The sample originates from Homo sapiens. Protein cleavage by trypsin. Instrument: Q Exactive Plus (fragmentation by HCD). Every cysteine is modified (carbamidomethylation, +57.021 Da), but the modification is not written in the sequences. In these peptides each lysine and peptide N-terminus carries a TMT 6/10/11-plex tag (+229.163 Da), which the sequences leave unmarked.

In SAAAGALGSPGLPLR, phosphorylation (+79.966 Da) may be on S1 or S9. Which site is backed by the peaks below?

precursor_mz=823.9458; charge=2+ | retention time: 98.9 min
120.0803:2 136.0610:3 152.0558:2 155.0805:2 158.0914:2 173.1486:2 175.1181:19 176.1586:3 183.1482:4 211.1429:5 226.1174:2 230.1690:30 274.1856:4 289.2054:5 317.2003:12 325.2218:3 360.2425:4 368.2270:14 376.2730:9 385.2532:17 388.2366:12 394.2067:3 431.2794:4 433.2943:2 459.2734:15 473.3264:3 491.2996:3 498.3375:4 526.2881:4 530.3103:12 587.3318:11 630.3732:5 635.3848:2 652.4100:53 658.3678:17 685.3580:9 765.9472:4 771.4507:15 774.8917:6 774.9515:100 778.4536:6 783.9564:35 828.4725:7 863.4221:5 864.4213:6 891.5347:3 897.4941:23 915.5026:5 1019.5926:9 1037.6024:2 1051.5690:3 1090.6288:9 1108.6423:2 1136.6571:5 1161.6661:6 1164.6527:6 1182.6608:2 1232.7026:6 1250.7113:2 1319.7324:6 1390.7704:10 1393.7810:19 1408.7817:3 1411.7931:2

The signal assigned to b3 at 459.2734, b6 at 658.3678 and b7 at 771.4507 is compatible with S9 and not with S1. The modified residue is S9: SAAAGALGS(ph)PGLPLR.

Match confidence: very strong, 99%
Interpreted peaks: y1 (175.12), y3 (385.25), y4 (498.34), y6 (652.41), b1 (317.20), b2 (388.24), b3 (459.27), b4 (530.31), b5 (587.33), b6 (658.37), b7 (771.45), b8 (828.47), y1-17 (158.09), y3-17 (368.23), y6-17 (635.38), y8-98 (778.45), y9-98 (891.53), y11-98 (1019.59), y12-98 (1090.63), y13-98 (1161.67), y14-98 (1232.70), b9-98 (897.49), b11-98 (1051.57), b12-98 (1164.65), a1 (289.21), a2 (360.24), a3 (431.28), a6 (630.37), prec-98(2+) (774.95), int(PG) (155.08), int(LP-28) (183.15), int(LP) (211.14), cleaved tag (230.17)